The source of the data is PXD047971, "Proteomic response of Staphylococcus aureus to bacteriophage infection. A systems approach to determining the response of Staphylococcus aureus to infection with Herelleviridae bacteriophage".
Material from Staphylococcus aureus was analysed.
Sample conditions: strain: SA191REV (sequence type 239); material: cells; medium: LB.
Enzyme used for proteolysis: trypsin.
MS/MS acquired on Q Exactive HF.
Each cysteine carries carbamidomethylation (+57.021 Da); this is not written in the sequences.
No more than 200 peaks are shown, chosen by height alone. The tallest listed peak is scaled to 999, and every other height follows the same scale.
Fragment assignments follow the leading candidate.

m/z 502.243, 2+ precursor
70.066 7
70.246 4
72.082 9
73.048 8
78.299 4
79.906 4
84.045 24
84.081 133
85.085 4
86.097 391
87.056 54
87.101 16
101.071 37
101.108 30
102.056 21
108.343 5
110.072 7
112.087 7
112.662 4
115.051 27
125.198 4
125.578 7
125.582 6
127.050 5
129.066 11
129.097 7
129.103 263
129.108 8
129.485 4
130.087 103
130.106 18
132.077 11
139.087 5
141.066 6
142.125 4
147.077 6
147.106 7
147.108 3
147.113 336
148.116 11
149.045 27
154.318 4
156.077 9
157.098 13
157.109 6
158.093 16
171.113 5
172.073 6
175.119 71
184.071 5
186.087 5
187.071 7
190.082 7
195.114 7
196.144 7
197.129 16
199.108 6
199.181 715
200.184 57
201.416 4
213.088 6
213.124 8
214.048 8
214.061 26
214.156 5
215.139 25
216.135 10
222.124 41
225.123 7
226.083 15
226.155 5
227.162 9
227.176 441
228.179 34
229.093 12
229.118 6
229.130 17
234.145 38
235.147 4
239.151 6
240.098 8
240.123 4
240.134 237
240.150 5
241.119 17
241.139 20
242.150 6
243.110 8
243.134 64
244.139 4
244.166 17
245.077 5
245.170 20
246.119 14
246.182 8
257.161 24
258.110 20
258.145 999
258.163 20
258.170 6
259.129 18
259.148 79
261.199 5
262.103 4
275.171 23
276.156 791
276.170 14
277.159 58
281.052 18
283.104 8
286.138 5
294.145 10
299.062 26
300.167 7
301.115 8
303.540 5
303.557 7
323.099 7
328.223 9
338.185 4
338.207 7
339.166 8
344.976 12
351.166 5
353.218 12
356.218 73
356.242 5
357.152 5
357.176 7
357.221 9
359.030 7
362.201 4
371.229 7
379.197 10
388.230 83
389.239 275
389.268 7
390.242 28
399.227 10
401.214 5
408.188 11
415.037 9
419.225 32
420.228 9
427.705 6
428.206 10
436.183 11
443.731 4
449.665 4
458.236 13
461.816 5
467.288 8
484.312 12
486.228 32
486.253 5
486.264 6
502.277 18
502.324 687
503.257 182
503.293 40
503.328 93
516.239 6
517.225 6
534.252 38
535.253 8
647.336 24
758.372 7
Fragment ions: 84.045 imm. Q-NH3 | 84.081 imm. K-NH3 | 85.085 imm. K-NH3 13C | 86.097 imm. L/I | 87.056 a2+ | 87.101 imm. L/I 13C | 101.071 imm. Q | 101.108 imm. K | 115.051 b2+ | 129.103 y1-H2O+ | 130.087 y1-NH3+ | 147.113 y1+ | 148.116 y1+ 13C | 216.135 y2-H2O+ | 229.093 b3+ | 234.145 y2+ | 235.147 y2+ 13C | 357.152 b4+ | 362.201 y3+ | 379.197 y7-H2O++ | 401.214 y4-H2O+ | 419.225 y4+ | 420.228 y4+ 13C | 516.239 y5-H2O+ | 517.225 y5-NH3+ | 534.252 y5+ | 535.253 y5+ 13C | 647.336 y6+ | 758.372 y7-NH3+
Suggested sequence: GGNQLDGQSK
Match probability: 99%
Formula: C39H66N14O17
Calculated mass: 1002.4730 Da
Matched intensity: 21%
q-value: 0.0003